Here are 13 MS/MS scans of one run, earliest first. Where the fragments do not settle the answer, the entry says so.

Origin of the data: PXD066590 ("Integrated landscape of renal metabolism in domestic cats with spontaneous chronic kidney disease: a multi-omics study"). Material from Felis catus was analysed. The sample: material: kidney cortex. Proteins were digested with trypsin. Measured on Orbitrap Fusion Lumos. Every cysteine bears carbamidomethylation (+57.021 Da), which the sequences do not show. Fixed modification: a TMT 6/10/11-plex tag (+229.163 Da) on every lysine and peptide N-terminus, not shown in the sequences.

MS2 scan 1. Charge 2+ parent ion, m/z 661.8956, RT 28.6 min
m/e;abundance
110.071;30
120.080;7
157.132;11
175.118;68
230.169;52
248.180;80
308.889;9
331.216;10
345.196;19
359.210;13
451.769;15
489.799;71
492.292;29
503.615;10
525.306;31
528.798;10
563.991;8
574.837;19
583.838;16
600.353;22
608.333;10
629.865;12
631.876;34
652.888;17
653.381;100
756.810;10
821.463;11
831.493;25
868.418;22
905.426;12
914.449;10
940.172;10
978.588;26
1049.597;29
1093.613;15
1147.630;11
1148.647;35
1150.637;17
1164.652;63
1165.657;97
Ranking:
1. DKEAFVR (80%)
2. none of these (20%)
Annotated peaks:
* 120.080 = imm. F
* 175.118 = y1
* 230.169 = whole tag
* 345.196 = b1
* 451.769 = b4(2+)
* 489.799 = y6(2+)
* 492.292 = y4
* 525.306 = b5(2+)
* 574.837 = b6(2+)
* 652.888 = p-18(2+)
* 653.381 = p-17(2+)
* 831.493 = b3
* 978.588 = y6
* 1049.597 = b5

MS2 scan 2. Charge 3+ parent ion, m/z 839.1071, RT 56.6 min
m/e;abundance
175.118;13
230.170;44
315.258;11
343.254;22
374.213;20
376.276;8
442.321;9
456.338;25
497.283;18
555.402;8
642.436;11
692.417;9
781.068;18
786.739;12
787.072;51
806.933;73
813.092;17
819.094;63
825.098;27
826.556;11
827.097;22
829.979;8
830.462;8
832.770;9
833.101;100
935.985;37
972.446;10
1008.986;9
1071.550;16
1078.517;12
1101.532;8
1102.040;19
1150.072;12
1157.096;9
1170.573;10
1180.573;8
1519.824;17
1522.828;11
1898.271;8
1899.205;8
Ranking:
1. ILVSLATGNREEGGEDRDQAR (90%)
Modified residues: only the fixed ones; Calculated monoisotopic mass: 2514.2989 Da; Precursor error: +0.2 ppm; Intensity explained: 42%; Order not shown by the fragments: L5-A6, T7-D16, R17-D18, Q19-A20
Annotated peaks:
* 175.118 = y1
* 230.170 = whole tag
* 315.258 = a1
* 343.254 = b1
* 374.213 = y3
* 456.338 = b2
* 555.402 = b3
* 642.436 = b4
* 826.556 = b6
* 833.101 = p-18(3+)
* 935.985 = b16(2+)
* 972.446 = y18-17(2+)
* 1071.550 = b18(2+)
* 1078.517 = y20-17(2+)

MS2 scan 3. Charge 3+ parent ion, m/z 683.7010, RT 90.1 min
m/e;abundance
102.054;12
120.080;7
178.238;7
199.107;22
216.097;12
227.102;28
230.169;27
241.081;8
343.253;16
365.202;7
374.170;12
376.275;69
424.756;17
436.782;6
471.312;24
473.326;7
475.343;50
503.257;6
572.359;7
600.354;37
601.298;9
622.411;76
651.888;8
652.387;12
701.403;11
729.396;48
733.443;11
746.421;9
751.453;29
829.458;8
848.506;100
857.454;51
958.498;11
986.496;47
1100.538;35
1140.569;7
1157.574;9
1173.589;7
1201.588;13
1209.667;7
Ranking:
1. LQEEQENTPEFVK (99%)
Modified residues: only the fixed ones; Calculated monoisotopic mass: 2048.0832 Da; Precursor error: -1.0 ppm; Intensity explained: 89%; Order not shown by the fragments: none
Annotated peaks:
* 102.054 = imm. E
* 120.080 = imm. F
* 199.107 = int TP
* 216.097 = int NT
* 227.102 = int PE
* 230.169 = whole tag
* 343.253 = b1
* 374.170 = int PEF
* 376.275 = y1
* 424.756 = y5(2+)
* 471.312 = b2
* 475.343 = y2
* 572.359 = a3
* 600.354 = b3
* 622.411 = y3
* 701.403 = a4
* 729.396 = b4
* 733.443 = y4-18
* 751.453 = y4
* 829.458 = a5
* 848.506 = y5
* 857.454 = b5
* 958.498 = a6
* 986.496 = b6
* 1100.538 = b7
* 1173.589 = a8
* 1201.588 = b8

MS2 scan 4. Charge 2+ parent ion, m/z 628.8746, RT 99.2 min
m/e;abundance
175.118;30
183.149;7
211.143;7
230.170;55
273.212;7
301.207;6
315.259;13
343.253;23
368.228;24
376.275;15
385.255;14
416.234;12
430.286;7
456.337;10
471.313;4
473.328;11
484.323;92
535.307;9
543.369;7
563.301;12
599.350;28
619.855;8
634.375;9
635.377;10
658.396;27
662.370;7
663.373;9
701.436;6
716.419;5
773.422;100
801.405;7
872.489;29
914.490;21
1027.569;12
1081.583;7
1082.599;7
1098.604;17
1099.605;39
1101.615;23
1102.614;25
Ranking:
1. ILSDDVPIR (99%)
Modified residues: only the fixed ones; Calculated monoisotopic mass: 1255.7339 Da; Precursor error: +0.6 ppm; Intensity explained: 65%; Order not shown by the fragments: P7-I8
Annotated peaks:
* 175.118 = y1
* 183.149 = int PI-28
* 211.143 = int PI
* 230.170 = whole tag
* 315.259 = a1
* 343.253 = b1
* 368.228 = y3-17
* 385.255 = y3
* 456.337 = b2
* 484.323 = y4
* 543.369 = b3
* 599.350 = y5
* 658.396 = b4
* 773.422 = b5
* 801.405 = y7
* 872.489 = b6
* 914.490 = y8

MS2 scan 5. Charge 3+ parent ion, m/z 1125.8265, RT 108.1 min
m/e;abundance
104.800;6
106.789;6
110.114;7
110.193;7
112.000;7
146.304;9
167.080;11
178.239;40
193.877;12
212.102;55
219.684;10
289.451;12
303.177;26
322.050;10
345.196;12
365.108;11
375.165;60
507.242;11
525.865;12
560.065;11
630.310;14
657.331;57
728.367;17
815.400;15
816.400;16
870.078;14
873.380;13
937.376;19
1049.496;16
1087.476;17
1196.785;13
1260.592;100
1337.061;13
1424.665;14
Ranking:
1. DGPMCM(ox)VDNQGGAPNYYPNSFSAPQEQR (85%)
2. none of these (15%)
Modified residues: oxidation on M6; Calculated monoisotopic mass: 3374.4594 Da; Precursor error: -0.5 ppm; Intensity explained: 62%; Order not shown by the fragments: G2-M4, C5-M6, V7-Y17, P18-N19, S20-F21, P24-E26, Q27-R28
Annotated peaks:
* 212.102 = int PN
* 303.177 = y2
* 345.196 = b1
* 375.165 = int PNY
* 630.310 = b4
* 657.331 = y5
* 728.367 = y6
* 815.400 = y7
* 873.380 = b6-64
* 937.376 = b6
* 1049.496 = y9
* 1087.476 = b8-64
* 1260.592 = y11

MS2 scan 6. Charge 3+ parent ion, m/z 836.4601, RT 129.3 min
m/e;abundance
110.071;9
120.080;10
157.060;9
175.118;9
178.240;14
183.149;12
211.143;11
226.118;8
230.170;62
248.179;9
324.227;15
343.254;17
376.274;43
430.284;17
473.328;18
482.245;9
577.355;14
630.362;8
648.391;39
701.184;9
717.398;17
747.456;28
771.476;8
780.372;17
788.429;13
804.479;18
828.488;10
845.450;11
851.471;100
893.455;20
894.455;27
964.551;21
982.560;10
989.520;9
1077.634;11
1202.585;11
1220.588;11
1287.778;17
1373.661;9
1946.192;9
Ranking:
1. ASLESAGGSGSSPILLPTPAVGGPR (90%)
Modified residues: only the fixed ones; Calculated monoisotopic mass: 2506.3594 Da; Precursor error: -0.4 ppm; Intensity explained: 45%; Order not shown by the fragments: A1-E4, G8-S12, P13-I14, P17-P24
Annotated peaks:
* 175.118 = y1
* 230.170 = whole tag
* 324.227 = int PIL
* 473.328 = a3
* 630.362 = b4
* 717.398 = b5
* 788.429 = b6
* 845.450 = b7
* 851.471 = y9
* 964.551 = y10
* 1077.634 = y11
* 1202.585 = b12-18
* 1220.588 = b12
* 1287.778 = y13

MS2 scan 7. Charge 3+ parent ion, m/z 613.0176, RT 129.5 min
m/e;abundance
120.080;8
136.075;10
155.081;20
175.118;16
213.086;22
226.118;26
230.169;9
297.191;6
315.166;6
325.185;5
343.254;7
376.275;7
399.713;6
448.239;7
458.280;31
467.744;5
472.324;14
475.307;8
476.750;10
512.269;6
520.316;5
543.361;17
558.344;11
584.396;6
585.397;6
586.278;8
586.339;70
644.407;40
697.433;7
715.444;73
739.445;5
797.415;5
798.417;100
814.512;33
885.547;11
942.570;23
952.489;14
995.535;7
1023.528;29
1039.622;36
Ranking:
1. LDQPDPGAVATAAILR (99%)
Modified residues: only the fixed ones; Calculated monoisotopic mass: 1836.0308 Da; Precursor error: +0.1 ppm; Intensity explained: 86%; Order not shown by the fragments: P4-D5, A13-L15
Annotated peaks:
* 155.081 = int PG
* 175.118 = y1
* 213.086 = int PD
* 226.118 = int QP
* 230.169 = whole tag
* 315.166 = int ATAA
* 325.185 = int PGAV
* 343.254 = b1
* 458.280 = b2
* 472.324 = y4
* 520.316 = y11(2+)
* 543.361 = y5
* 558.344 = a3
* 586.339 = b3
* 644.407 = y6
* 697.433 = y7-18
* 715.444 = y7
* 798.417 = b5
* 814.512 = y8
* 885.547 = y9
* 942.570 = y10
* 952.489 = b7
* 995.535 = a8
* 1023.528 = b8
* 1039.622 = y11

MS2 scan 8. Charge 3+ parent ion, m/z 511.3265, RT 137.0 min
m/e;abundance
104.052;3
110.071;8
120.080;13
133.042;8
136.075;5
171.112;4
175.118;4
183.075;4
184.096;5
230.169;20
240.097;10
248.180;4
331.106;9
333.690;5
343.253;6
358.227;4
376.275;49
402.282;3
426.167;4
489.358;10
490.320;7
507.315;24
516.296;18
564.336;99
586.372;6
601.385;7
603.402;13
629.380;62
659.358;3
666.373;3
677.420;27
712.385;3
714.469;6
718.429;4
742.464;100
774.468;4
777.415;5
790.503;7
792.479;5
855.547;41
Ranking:
1. QTGLLLLGMK (99%)
Modified residues: only the fixed ones; Calculated monoisotopic mass: 1530.9573 Da; Precursor error: +0.2 ppm; Intensity explained: 76%; Order not shown by the fragments: T2-G3
Annotated peaks:
* 104.052 = imm. M
* 171.112 = int GL
* 230.169 = whole tag
* 358.227 = b1
* 376.275 = y1
* 507.315 = y2
* 516.296 = b3
* 564.336 = y3
* 601.385 = a4
* 629.380 = b4
* 677.420 = y4
* 714.469 = a5
* 742.464 = b5
* 790.503 = y5
* 855.547 = b6

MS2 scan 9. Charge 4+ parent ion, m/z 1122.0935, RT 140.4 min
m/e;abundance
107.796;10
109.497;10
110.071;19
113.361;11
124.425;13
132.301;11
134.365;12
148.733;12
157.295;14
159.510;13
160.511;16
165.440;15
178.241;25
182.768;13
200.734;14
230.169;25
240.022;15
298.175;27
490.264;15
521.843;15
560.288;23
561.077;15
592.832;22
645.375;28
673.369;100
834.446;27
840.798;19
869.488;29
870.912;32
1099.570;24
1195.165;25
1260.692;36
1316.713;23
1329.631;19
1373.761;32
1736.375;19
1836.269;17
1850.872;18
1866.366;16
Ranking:
1. EGGSIPVTLTFQEATGKNVMLLPVGSADDGAHSQNEK (60%)
2. none of these (40%)
Annotated peaks:
* 110.071 = imm. H
* 230.169 = whole tag
* 298.175 = int SIP
* 490.264 = int LTFQ
* 560.288 = b4
* 645.375 = a5
* 673.369 = b5
* 834.446 = y5
* 869.488 = b7
* 870.912 = y15(2+)
* 1099.570 = y8
* 1316.713 = b21(2+)
* 1329.631 = y10

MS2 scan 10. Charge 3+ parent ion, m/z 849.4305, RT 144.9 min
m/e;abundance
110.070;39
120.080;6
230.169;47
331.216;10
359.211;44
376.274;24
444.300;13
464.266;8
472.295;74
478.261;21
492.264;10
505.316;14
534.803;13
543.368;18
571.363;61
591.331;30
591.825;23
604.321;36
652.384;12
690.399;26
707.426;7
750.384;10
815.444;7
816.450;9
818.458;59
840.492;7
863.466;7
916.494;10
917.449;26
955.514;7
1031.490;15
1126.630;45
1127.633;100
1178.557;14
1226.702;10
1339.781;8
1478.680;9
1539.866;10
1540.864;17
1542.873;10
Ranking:
1. DFVVQHLNWFNPTDGVICR (99%)
Modified residues: only the fixed ones; Calculated monoisotopic mass: 2545.2739 Da; Precursor error: -1.7 ppm; Intensity explained: 42%; Order not shown by the fragments: D1-F2, P12-D14, G15-R19
Annotated peaks:
* 110.070 = imm. H
* 120.080 = imm. F
* 230.169 = whole tag
* 464.266 = a2
* 478.261 = b6(2+)
* 492.264 = b2
* 534.803 = b7(2+)
* 591.331 = b3
* 591.825 = b8(2+)
* 604.321 = y5
* 690.399 = b4
* 818.458 = b5
* 917.449 = y8
* 955.514 = b6
* 1031.490 = y9
* 1178.557 = y10
* 1478.680 = y12

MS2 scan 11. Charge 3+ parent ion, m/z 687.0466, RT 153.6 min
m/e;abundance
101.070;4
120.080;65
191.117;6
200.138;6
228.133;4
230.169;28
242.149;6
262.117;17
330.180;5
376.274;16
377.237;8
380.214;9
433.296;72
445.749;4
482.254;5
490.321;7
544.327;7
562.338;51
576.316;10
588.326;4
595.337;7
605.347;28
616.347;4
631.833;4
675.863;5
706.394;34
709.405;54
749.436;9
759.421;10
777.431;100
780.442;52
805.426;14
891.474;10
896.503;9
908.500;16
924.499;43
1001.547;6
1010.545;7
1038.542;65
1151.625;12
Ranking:
1. FLDTAFNLQAFEGK (99%)
Modified residues: only the fixed ones; Calculated monoisotopic mass: 2058.1192 Da; Precursor error: -0.6 ppm; Intensity explained: 90%; Order not shown by the fragments: none
Annotated peaks:
* 101.070 = imm. Q
* 120.080 = imm. F
* 200.138 = int NL-28
* 228.133 = int NL
* 230.169 = whole tag
* 242.149 = int LQ
* 262.117 = int FN
* 376.274 = y1
* 377.237 = b1
* 433.296 = y2
* 445.749 = y6-18(2+)
* 490.321 = b2
* 544.327 = y3-18
* 562.338 = y3
* 605.347 = b3
* 706.394 = b4
* 709.405 = y4
* 749.436 = a5
* 759.421 = b5-18
* 777.431 = b5
* 780.442 = y5
* 891.474 = y6-17
* 896.503 = a6
* 908.500 = y6
* 924.499 = b6
* 1010.545 = a7
* 1038.542 = b7
* 1151.625 = b8

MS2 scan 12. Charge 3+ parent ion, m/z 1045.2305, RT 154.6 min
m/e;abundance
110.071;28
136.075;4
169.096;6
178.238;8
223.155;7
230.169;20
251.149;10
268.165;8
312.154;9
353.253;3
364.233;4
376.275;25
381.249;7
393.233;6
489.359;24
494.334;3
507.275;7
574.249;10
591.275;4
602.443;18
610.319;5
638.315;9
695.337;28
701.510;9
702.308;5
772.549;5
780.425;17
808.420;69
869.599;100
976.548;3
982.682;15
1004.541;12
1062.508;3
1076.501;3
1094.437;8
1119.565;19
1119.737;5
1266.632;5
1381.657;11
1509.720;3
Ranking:
1. YNMGLPVDFDQYNDLHLPAVILK (99%)
Modified residues: only the fixed ones; Calculated monoisotopic mass: 3132.6724 Da; Precursor error: -0.9 ppm; Intensity explained: 95%; Order not shown by the fragments: P6-V7, Y12-L15
Annotated peaks:
* 110.071 = imm. H
* 136.075 = imm. Y
* 169.096 = int PA
* 223.155 = int LH-28
* 230.169 = whole tag
* 251.149 = int LH
* 268.165 = int GLP
* 312.154 = int PVD
* 364.233 = int LHL
* 376.275 = y1
* 381.249 = int LPAV
* 393.233 = b1
* 489.359 = y2
* 494.334 = int PAVIL
* 507.275 = b2
* 574.249 = int PVDFD
* 602.443 = y3
* 610.319 = a3
* 638.315 = b3
* 695.337 = b4
* 701.510 = y4
* 702.308 = int PVDFDQ
* 772.549 = y5
* 780.425 = a5
* 808.420 = b5
* 869.599 = y6
* 976.548 = a7
* 982.682 = y7
* 1004.541 = b7
* 1076.501 = b16(2+)
* 1119.565 = b8
* 1119.737 = y8
* 1266.632 = b9
* 1381.657 = b10
* 1509.720 = b11

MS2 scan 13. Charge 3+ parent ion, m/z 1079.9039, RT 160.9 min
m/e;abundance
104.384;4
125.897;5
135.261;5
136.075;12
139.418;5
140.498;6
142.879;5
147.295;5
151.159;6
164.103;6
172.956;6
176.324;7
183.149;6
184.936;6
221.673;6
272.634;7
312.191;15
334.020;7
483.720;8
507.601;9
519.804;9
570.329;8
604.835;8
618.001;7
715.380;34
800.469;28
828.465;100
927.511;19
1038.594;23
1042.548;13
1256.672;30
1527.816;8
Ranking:
1. ALDEGIPITSASYYATVTLDQVQHIFR (90%)
Modified residues: only the fixed ones; Calculated monoisotopic mass: 3236.6920 Da; Precursor error: -0.7 ppm; Intensity explained: 67%; Order not shown by the fragments: A1-G5, P7-I8, T9-Y14, A15-V17, T18-L19, Q21-R27
Annotated peaks:
* 136.075 = imm. Y
* 312.191 = int PIT
* 715.380 = b5
* 800.469 = a6
* 828.465 = b6
* 927.511 = y7
* 1038.594 = b8
* 1042.548 = y8
* 1256.672 = y10
* 1527.816 = y13